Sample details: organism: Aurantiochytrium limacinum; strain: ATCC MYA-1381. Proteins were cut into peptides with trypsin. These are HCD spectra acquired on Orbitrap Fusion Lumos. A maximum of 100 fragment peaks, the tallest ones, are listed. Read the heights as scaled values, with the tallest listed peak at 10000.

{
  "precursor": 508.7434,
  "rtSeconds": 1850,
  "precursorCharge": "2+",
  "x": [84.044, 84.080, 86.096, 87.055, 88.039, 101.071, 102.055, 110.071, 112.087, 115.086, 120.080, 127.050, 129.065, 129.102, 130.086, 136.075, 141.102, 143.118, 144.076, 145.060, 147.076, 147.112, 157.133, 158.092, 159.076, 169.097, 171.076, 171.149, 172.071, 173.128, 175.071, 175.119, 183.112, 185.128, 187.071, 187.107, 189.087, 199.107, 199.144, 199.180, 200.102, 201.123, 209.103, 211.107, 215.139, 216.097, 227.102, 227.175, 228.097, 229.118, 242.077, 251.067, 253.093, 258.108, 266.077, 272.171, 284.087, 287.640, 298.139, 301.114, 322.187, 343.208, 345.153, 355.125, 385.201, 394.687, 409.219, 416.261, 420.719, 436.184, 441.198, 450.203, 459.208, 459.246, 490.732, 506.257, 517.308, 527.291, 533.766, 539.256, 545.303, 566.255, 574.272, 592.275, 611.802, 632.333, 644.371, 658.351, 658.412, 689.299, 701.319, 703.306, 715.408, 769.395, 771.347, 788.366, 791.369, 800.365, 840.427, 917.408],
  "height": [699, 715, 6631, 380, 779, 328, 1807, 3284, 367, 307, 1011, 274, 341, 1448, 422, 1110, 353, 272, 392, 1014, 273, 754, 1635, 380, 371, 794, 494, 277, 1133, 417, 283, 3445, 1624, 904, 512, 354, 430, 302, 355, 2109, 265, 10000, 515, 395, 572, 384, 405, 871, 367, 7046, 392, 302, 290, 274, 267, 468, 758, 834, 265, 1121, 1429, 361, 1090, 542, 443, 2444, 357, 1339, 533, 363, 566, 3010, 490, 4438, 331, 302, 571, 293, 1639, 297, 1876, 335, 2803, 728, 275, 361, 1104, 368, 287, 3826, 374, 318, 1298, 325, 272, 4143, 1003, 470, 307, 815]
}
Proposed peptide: VEVDDHFR
Confidence in the match: 99%
Chemical formula: C44H65N13O15 | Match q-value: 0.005 | Stretches of unproven order: none
Fragment ions: {"175.12": "y1", "322.19": "y2", "459.25": "y3", "574.27": "y4", "287.64": "y4²⁺", "689.30": "y5", "345.15": "y5²⁺", "788.37": "y6", "394.69": "y6²⁺", "917.41": "y7", "459.21": "y7²⁺", "229.12": "b2", "158.09": "y1-NH3", "771.35": "y6-NH3", "450.20": "y7-H2O²⁺", "211.11": "b2-H2O", "201.12": "a2", "253.09": "internal DH", "84.04": "imm(E-H2O)", "88.04": "imm(D)", "102.06": "imm(E)", "110.07": "imm(H)", "112.09": "imm(R-NH3)", "120.08": "imm(F)"}